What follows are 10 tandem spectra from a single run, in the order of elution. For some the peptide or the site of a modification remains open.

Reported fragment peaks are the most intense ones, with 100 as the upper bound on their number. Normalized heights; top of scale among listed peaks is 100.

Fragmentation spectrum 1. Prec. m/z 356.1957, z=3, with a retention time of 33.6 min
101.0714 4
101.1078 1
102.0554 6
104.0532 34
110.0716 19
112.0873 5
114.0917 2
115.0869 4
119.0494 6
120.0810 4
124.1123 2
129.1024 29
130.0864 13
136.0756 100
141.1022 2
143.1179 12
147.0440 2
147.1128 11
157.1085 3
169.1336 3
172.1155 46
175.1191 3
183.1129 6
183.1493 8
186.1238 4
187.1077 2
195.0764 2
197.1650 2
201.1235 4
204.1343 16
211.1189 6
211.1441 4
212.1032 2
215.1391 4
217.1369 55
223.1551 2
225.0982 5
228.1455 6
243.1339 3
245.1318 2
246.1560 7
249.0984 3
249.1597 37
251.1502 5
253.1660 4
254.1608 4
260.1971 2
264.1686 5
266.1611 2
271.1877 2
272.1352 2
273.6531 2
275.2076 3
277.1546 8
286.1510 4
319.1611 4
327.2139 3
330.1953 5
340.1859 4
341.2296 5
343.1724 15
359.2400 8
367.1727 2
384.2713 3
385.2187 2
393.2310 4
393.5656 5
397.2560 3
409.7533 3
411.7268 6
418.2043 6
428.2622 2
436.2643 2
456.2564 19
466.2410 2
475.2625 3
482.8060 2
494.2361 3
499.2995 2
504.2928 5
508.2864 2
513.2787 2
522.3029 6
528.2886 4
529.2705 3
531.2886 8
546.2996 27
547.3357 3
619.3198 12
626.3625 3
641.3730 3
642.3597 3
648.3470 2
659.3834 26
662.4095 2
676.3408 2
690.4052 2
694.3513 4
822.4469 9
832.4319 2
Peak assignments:
ion	m/z
y1 +K	147.1128
y2 +G	204.1343
y3 +N(deam)	319.1611
y4 +R	475.2625
y5 +A	546.2996
y5^2	273.6531
y6 +L	659.3834
y6^2	330.1953
y7 +Y	822.4469
y7^2	411.7268
b2 +MI	245.1318
y1-H2O	129.1024
y1-NH3	130.0864
y2-H2O	186.1238
y2-NH3	187.1077
y5-NH3	529.2705
y6-NH3	642.3597
a2	217.1369
int AR	228.1455
int IY-CO	249.1597
int RN(deam)	272.1352
int IY	277.1546
int LAR	341.2296
int ARN(deam)	343.1724
int LARN(deam)	456.2564
int YLAR	504.2928
imm(K)	101.1078
imm(M)	104.0532
imm(R-NH3)	112.0873
imm(Y)	136.0756
Putative peptide: MIYLARN(deam)GK, 99%
Error: +1.1 ppm
Bond coverage: 7 of 8
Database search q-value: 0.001
Protein match: Sulfotransferase 1B1 (Sult1b1, Q9QWG7)

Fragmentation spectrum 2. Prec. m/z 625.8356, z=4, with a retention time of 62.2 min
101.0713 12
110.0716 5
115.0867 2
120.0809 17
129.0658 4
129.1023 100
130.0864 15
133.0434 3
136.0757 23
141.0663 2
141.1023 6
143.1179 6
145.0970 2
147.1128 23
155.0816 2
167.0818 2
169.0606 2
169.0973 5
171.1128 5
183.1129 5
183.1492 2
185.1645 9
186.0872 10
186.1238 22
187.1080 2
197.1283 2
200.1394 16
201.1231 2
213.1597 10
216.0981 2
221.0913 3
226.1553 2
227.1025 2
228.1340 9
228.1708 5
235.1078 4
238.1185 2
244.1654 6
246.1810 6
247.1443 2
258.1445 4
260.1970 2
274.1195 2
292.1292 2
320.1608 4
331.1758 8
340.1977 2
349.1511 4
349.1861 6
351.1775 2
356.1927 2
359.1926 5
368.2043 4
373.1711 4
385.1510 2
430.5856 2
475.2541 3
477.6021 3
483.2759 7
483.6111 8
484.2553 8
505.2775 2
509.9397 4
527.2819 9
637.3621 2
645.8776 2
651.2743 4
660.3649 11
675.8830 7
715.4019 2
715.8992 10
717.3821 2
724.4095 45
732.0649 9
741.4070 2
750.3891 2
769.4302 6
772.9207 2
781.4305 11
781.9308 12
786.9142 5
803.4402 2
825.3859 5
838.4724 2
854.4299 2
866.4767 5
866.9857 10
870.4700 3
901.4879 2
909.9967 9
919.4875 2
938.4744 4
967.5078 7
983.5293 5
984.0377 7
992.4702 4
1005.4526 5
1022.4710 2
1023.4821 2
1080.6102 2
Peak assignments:
ion	m/z
y1 +K	147.1128
y7	769.4302
y8 +T	870.4700
y10 +PI	1080.6102
y13^2 +GGR	675.8830
y14^2 +P	724.4095
y14^3	483.2759
y15^2 +N	781.4305
y17^2 +GL	866.4767
y18^2 +S	909.9967
y19^2 +F	983.5293
b2 +GK	186.1238
b3 +Y	349.1861
b8	825.3859
b9 +L	938.4744
y1-H2O	129.1023
y1-NH3	130.0864
y2-H2O	200.1394
y2-NH3	201.1231
y14-H2O^2	715.4019
y14-NH3^2	715.8992
y15-NH3^2	772.9207
y18-NH3^2	901.4879
b2-NH3	169.0973
b3-H2O	331.1758
int SGL	258.1445
int FSG-H2O	274.1195
int FSG	292.1292
int YGQ	349.1511
int PRN	368.2043
imm(Q)	101.0713
imm(F)	120.0809
imm(Y)	136.0757
y14^3+i	483.6111
y15^2+i	781.9308
y17^2+i	866.9857
y19^2+i	984.0377
Putative peptide: GKYGQFSGLNPGGRPITPPRNSAK as its M+1 isotope, 99%
Bond coverage: 13 of 23
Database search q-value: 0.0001
Protein match: Serine/threonine-protein phosphatase PP1-alpha catalytic subunit (Ppp1ca, P62137)

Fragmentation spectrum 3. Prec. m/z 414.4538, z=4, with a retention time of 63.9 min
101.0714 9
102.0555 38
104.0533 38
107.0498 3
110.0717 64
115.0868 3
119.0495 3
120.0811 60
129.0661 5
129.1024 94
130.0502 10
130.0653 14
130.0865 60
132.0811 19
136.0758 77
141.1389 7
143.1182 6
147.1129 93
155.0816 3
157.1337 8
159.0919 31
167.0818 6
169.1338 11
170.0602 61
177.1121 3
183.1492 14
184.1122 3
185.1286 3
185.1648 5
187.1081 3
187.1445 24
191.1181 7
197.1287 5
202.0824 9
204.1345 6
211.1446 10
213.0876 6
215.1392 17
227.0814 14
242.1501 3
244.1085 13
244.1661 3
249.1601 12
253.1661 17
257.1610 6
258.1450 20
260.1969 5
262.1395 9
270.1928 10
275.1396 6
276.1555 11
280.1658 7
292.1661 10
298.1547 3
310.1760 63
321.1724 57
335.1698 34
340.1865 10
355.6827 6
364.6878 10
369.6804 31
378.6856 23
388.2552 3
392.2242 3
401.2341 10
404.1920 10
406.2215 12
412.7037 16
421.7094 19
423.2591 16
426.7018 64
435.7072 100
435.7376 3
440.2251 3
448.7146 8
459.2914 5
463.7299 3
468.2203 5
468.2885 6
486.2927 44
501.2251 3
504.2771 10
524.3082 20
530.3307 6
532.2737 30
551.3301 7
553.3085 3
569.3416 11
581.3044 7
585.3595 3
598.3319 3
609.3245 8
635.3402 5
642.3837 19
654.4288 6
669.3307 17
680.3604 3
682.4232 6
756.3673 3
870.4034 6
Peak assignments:
ion	m/z
y1 +K	147.1129
y2 +Y	310.1760
y3 +L	423.2591
y4 +T	524.3082
b2 +LR	270.1928
b3 +M	401.2341
b4 +M	532.2737
b5 +H	669.3307
b5^2	335.1698
b6 +S	756.3673
b6^2	378.6856
b7 +N	870.4034
b7^2	435.7072
b8^2 +M	501.2251
y1-H2O	129.1024
y1-NH3	130.0865
y2-H2O	292.1661
y5-H2O	635.3402
b2-NH3	253.1661
b6-H2O^2	369.6804
b7-H2O^2	426.7018
a4	504.2771
int TL-CO	187.1445
int TL-H2O	197.1287
int SN	202.0824
int TL	215.1392
imm(E)	102.0555
imm(M)	104.0533
imm(H)	110.0717
imm(Y)	136.0758
Putative peptide: LRMMHSNMETLYK as its M+1 isotope, 99%
Bond coverage: 11 of 12
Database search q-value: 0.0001
Protein match: Protein diaphanous homolog 1 (Diaph1, O08808)

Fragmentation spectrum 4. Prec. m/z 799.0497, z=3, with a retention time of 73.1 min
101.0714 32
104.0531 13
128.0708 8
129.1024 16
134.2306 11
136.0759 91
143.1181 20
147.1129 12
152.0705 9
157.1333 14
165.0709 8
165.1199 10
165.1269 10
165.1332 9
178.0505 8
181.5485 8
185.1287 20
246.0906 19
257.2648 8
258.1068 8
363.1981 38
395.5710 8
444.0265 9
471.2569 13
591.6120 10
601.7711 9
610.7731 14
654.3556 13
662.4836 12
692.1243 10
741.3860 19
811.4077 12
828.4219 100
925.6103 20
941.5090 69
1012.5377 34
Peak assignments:
ion	m/z
y1 +K	147.1129
y5	654.3556
y6 +S	741.3860
y7 +S	828.4219
y8 +L	941.5090
y8^2	471.2569
y9 +A	1012.5377
y1-H2O	129.1024
y7-NH3	811.4077
int AL-CO	157.1333
int AL	185.1287
int QE	258.1068
imm(Q)	101.0714
imm(M)	104.0531
imm(Y)	136.0759
Putative peptide: M(ox)NISRQEQDTYALSSYTRSK as its M+1 isotope, 85% / something unlisted, 15%
Bond coverage: 6 of 19
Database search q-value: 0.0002
Protein match: Acetyl-CoA acetyltransferase, mitochondrial (Acat1, Q8QZT1)

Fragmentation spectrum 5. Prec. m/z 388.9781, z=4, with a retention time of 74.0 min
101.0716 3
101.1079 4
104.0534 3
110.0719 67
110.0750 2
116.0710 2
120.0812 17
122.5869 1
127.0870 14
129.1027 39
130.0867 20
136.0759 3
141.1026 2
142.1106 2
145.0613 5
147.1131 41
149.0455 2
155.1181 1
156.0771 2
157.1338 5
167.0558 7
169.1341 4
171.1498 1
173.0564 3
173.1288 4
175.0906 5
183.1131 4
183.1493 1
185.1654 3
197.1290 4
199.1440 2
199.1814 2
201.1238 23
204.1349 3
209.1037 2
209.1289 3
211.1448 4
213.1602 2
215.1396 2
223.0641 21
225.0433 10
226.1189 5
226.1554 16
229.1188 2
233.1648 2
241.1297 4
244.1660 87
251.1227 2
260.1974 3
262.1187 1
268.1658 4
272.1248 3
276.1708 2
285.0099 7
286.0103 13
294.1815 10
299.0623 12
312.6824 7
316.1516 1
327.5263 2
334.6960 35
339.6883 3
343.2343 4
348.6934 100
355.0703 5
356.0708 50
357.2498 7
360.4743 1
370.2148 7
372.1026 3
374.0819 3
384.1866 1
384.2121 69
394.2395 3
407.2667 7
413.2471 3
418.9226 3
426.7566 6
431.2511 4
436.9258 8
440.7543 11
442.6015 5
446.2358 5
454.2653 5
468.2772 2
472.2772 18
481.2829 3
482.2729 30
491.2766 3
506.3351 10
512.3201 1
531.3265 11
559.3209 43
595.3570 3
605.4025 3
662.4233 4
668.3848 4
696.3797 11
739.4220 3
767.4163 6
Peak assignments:
ion	m/z
y1 +K	147.1131
y2 +P	244.1660
y2^2	122.5869
y3 +L	357.2498
y4 +D	472.2772
b4	446.2358
b5 +L	559.3209
b6 +H	696.3797
b6^2	348.6934
b7 +A	767.4163
b7^2	384.2121
b8^2 +L	440.7543
b9^2 +T	491.2766
y1-H2O	129.1027
y1-NH3	130.0867
y2-H2O	226.1554
y4-H2O	454.2653
b2-NH3	241.1297
b6-H2O^2	339.6883
b9-H2O^2	482.2729
a5	531.3265
a6	668.3848
a7	739.4220
int SL-CO	173.1288
int SL-H2O	183.1131
int LP-CO	183.1493
int LT-H2O	197.1290
int SL	201.1238
int HA	209.1037
int LP	211.1448
int LT	215.1396
int DL	229.1188
int TVD	316.1516
imm(K)	101.1079
imm(H)	110.0719
Putative peptide: TRTSLHALTVDLPK as its M+1 isotope, 99%
Bond coverage: 10 of 13
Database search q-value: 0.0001
Protein match: FERM, ARHGEF and pleckstrin domain-containing protein 2 (Farp2, Q91VS8)

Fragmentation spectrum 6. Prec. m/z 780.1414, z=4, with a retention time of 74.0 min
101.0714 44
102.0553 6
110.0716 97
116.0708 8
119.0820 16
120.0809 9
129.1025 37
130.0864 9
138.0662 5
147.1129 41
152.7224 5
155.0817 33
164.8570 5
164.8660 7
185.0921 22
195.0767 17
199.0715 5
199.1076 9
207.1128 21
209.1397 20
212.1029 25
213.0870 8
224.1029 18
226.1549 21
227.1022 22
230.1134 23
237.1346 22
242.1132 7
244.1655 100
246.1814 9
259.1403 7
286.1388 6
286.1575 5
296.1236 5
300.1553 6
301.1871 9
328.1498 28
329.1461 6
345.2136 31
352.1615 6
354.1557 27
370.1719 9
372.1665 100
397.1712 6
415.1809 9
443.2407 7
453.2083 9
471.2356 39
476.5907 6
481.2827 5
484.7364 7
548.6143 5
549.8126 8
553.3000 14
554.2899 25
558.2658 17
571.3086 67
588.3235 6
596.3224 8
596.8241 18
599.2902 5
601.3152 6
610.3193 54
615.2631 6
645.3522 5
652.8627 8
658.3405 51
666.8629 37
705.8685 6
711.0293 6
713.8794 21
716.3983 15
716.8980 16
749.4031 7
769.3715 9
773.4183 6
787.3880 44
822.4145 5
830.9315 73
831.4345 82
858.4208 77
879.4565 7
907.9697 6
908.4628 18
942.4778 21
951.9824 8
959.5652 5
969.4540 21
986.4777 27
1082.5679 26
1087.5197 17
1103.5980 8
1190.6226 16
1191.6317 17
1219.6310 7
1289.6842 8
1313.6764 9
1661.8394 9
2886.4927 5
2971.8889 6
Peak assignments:
ion	m/z
y1 +K	147.1129
y2 +P	244.1655
y3 +T	345.2136
y5 +PE	571.3086
y5^2	286.1575
y6 +S	658.3405
y7 +E	787.3880
y8 +A	858.4208
y9 +Q	986.4777
y10 +T	1087.5197
b3 +SFH	372.1665
b4 +V	471.2356
b5 +S	558.2658
b10	1082.5679
b11 +H	1219.6310
b11^2	610.3193
b12^2 +I	666.8629
b13^2 +V	716.3983
b14^2 +N	773.4183
b15^2 +D	830.9315
b15^3	554.2899
b16^2 +P	879.4565
b17^2 +G	907.9697
b20^3 +SQT	711.0293
y1-H2O	129.1025
y1-NH3	130.0864
y2-H2O	226.1549
y5-H2O	553.3000
y7-H2O	769.3715
y9-NH3	969.4540
y9-H2O^2	484.7364
y11-H2O^2	599.2902
b3-H2O	354.1557
b11-H2O^2	601.3152
b15-NH3^2	822.4145
b18-H2O^2	942.4778
a2	207.1128
a4	443.2407
a11	1191.6317
int PG	155.0817
int SP	185.0921
int TP	199.1076
int HV-CO	209.1397
int QT-H2O	212.1029
int DP	213.0870
int PGS-H2O	224.1029
int PE	227.1022
int QT	230.1134
int HV	237.1346
int PGS	242.1132
int PET	328.1498
int VND	329.1461
int PGSQ	370.1719
int SPET	415.1809
imm(Q)	101.0714
imm(E)	102.0553
imm(H)	110.0716
imm(F)	120.0809
b13^2+i	716.8980
b15^2+i	831.4345
Putative peptide: SFHVSPARSIHIVNDPGSQTQAESPETPK as its M+1 isotope, 99%
Bond coverage: 20 of 28
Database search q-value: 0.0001
Protein match: Mitotic interactor and substrate of PLK1 (Misp, Q9D279)

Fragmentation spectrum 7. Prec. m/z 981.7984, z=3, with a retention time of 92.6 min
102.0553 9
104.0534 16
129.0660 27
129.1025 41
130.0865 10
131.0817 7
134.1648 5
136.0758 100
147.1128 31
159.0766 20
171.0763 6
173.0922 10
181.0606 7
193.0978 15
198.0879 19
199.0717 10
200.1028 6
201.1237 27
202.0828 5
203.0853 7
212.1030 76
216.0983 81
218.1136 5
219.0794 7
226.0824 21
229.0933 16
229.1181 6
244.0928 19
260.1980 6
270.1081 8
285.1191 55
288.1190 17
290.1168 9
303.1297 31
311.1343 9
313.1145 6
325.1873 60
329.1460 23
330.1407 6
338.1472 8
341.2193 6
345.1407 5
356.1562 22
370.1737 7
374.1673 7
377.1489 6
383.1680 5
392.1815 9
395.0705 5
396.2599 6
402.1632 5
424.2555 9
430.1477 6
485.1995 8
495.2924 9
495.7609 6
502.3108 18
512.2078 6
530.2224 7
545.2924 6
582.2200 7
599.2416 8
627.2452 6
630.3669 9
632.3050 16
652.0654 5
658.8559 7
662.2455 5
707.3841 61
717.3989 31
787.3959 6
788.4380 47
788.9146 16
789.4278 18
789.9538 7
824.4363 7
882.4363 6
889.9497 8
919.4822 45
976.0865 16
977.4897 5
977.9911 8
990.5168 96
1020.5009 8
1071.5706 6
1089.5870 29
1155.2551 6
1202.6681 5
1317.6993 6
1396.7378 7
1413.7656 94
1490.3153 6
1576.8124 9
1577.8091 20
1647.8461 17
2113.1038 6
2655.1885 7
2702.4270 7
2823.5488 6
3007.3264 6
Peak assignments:
ion	m/z
y1 +K	147.1128
y4 +RQA	502.3108
y5 +Q	630.3669
y6 +S	717.3989
y7 +A	788.4380
y8 +M	919.4822
y9 +A	990.5168
y9^2	495.7609
y10 +V	1089.5870
y10^2	545.2924
y11 +L	1202.6681
y12^2 +N	658.8559
y13 +P	1413.7656
y13^2	707.3841
y14 +Y	1576.8124
y14^2	788.9146
y15 +A	1647.8461
y15^2	824.4363
y16^2 +M	889.9497
y19^2 +SSS	1020.5009
b2 +TN	216.0983
b3 +S	303.1297
b4 +A	374.1673
y1-H2O	129.1025
y1-NH3	130.0865
y2-NH3	201.1237
y10-H2O	1071.5706
y13-NH3	1396.7378
b2-H2O	198.0879
b2-NH3	199.0717
b3-H2O	285.1191
b4-H2O	356.1562
b5-H2O	485.1995
b6-H2O	599.2416
int SA-CO	131.0817
int SA	159.0766
int TA	173.0922
int QA	200.1028
int NS	202.0828
int MA	203.0853
int PN	212.1030
int SM	219.0794
int EN-H2O	226.0824
int NN	229.0933
int EN	244.0928
int SAE-H2O	270.1081
int SAE	288.1190
int SMA	290.1168
int PNL	325.1873
int NNT	330.1407
int SSMA	377.1489
int NSAE	402.1632
int PNLV	424.2555
int PNLVA	495.2924
imm(E)	102.0553
imm(M)	104.0534
imm(Y)	136.0758
y14+i	1577.8091
Putative peptide: TNSAENNTASSSMAYPNLVAMASQRQAK as its M+1 isotope, 98%
Bond coverage: 18 of 27
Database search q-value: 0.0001
Protein match: Immunoglobulin-binding protein 1 (Igbp1, Q61249)

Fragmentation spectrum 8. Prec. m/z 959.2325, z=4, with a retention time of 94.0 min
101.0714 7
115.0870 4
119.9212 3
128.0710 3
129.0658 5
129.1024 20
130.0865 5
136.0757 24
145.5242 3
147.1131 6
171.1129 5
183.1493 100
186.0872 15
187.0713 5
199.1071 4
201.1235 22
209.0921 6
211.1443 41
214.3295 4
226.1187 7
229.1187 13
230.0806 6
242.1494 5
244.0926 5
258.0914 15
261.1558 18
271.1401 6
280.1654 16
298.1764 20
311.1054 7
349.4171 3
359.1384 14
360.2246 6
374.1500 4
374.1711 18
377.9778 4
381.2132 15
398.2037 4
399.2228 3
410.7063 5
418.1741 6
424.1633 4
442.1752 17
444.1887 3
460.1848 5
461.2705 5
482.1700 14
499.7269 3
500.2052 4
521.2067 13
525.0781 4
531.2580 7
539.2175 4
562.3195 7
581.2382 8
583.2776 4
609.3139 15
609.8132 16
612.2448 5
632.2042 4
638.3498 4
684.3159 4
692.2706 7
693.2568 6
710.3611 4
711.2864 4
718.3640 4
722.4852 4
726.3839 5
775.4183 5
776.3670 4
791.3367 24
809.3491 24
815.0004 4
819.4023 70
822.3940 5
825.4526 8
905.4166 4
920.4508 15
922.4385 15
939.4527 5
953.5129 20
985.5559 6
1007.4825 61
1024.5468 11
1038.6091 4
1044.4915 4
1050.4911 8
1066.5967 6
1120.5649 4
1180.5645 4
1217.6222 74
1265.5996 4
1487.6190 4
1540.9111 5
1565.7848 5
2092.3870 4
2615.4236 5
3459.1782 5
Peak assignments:
ion	m/z
y1 +K	147.1131
y2 +N	261.1558
y3 +V	360.2246
y4 +T	461.2705
y5 +T	562.3195
y7 +PC(cam)	819.4023
y8 +T	920.4508
y9 +S	1007.4825
y10 +I	1120.5649
y11 +P	1217.6222
y11^2	609.3139
b2 +EV	229.1187
b4 +YM(ox)	539.2175
b7 +GNV	809.3491
b8 +I	922.4385
b9 +Q	1050.4911
y1-H2O	129.1024
y1-NH3	130.0865
b3-H2O	374.1711
b4-H2O	521.2067
b6-H2O	692.2706
b6-NH3	693.2568
b7-H2O	791.3367
a2	201.1235
int GA	129.0658
int LG	171.1129
int LP-CO	183.1493
int QG	186.0872
int GE	187.0713
int PT	199.1071
int LP	211.1443
int IQ	242.1494
int GGE	244.0926
int PC(cam)	258.0914
int GNV	271.1401
int PIS-H2O	280.1654
int PIS	298.1764
int YM(ox)	311.1054
int TPC(cam)	359.1384
int QAPT	398.2037
int PIST	399.2228
int M(ox)GNV	418.1741
int TPC(cam)T	460.1848
int YM(ox)GN	482.1700
imm(Q)	101.0714
imm(Y)	136.0757
y11^2+i	609.8132
Putative peptide: EVYM(ox)GNVIQGGEGQAPTRQATLGAGLPISTPC(cam)TTVNK as its M+2 isotope, 90%
Bond coverage: 15 of 36
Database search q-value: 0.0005
Protein match: Acetyl-CoA acetyltransferase, mitochondrial (Acat1, Q8QZT1)

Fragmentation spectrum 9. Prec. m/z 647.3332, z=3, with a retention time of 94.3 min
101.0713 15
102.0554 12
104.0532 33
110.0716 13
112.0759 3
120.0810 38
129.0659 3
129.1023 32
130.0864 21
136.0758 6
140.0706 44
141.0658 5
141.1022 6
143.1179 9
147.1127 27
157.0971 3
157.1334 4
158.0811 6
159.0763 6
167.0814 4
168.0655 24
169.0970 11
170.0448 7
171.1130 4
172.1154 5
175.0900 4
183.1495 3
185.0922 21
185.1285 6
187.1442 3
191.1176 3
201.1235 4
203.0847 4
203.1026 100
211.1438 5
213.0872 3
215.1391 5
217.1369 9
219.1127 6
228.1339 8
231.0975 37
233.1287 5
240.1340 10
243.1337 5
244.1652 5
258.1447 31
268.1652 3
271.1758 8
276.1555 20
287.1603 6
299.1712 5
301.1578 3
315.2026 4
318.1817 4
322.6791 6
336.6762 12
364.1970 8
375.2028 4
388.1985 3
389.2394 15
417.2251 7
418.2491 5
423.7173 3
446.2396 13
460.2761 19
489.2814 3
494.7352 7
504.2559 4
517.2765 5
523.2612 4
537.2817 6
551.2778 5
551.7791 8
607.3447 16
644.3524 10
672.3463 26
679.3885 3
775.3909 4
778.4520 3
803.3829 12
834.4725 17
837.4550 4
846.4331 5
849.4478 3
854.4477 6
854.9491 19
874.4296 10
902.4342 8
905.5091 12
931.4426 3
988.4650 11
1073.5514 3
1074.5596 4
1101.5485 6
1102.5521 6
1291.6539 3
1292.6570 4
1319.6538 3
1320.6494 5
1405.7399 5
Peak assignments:
ion	m/z
y1 +K	147.1127
y2 +E	276.1555
y3 +I	389.2394
y4 +A	460.2761
y5 +F	607.3447
y8 +GGL	834.4725
y9 +A	905.5091
y16^2	854.4477
b2 +TE	231.0975
b8	902.4342
y1-H2O	129.1023
y1-NH3	130.0864
y2-H2O	258.1447
b2-H2O	213.0872
a2	203.1026
int AG-CO	101.0713
int AG	129.0659
int PA-CO	141.1022
int GL-CO	143.1179
int SP-CO	157.0971
int AI-CO	157.1334
int SP-H2O	167.0814
int PA	169.0970
int GL	171.1130
int AM-CO	175.0900
int SP	185.0922
int AI	185.1285
int FA-CO	191.1176
int AM	203.0847
int IE-CO	215.1391
int FA	219.1127
int GGL	228.1339
int IE	243.1337
int AGGL	299.1712
int GLF	318.1817
int GGLF	375.2028
int PYR	417.2251
int PYRS	504.2559
int PYRSPA	672.3463
imm(E)	102.0554
imm(M)	104.0532
imm(F)	120.0810
imm(Y)	136.0758
y16^2+i	854.9491
Putative peptide: TEPYRSPAMAGGLFAIEK as its M+2 isotope, 99%
Bond coverage: 9 of 17
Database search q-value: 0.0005
Protein match: N-acetylgalactosaminyltransferase 7 (Galnt7, Q80VA0)

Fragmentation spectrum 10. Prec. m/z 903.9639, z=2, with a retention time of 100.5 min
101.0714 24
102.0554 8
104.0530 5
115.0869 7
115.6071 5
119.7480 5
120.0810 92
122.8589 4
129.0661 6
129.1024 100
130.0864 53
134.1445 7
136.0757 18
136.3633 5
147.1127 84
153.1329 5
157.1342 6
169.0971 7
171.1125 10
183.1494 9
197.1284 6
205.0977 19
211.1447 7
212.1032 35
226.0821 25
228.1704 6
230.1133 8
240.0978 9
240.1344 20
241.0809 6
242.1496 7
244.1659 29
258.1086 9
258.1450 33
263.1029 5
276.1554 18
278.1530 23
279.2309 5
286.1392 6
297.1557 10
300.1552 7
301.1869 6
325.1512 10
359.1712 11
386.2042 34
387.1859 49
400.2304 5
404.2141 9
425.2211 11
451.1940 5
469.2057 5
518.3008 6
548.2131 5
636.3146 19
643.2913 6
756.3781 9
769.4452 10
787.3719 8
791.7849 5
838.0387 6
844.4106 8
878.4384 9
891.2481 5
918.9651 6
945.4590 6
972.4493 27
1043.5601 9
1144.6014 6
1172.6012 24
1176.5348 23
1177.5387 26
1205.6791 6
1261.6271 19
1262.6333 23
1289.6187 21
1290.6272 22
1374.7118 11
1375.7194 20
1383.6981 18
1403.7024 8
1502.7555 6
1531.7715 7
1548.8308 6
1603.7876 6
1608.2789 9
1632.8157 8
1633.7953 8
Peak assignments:
ion	m/z
y1 +K	147.1127
y2 +E	276.1554
y3 +Q	404.2141
b2 +KE	258.1450
b3 +E	387.1859
b11	1290.6272
b12 +L	1403.7024
b13 +Q	1531.7715
y1-H2O	129.1024
y1-NH3	130.0864
y3-H2O	386.2042
b2-H2O	240.1344
a11	1262.6333
a12	1375.7194
imm(Q)	101.0714
imm(E)	102.0554
imm(F)	120.0810
Putative peptide: KEEDLQAQ(deam)ISFLQEK, 25% / KEEDLQ(deam)AQISFLQEK, 20% / ASQRVLNDVAWYQEK, 10% / something unlisted, 45%

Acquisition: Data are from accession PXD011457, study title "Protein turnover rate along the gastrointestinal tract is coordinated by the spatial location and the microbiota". Taxonomy: Mus musculus. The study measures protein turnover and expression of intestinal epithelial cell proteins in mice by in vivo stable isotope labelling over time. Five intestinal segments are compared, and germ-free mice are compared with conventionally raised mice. Recorded for this sample: fraction: SAX fraction pH 11. Digestion was done with trypsin. Acquired with HCD fragmentation.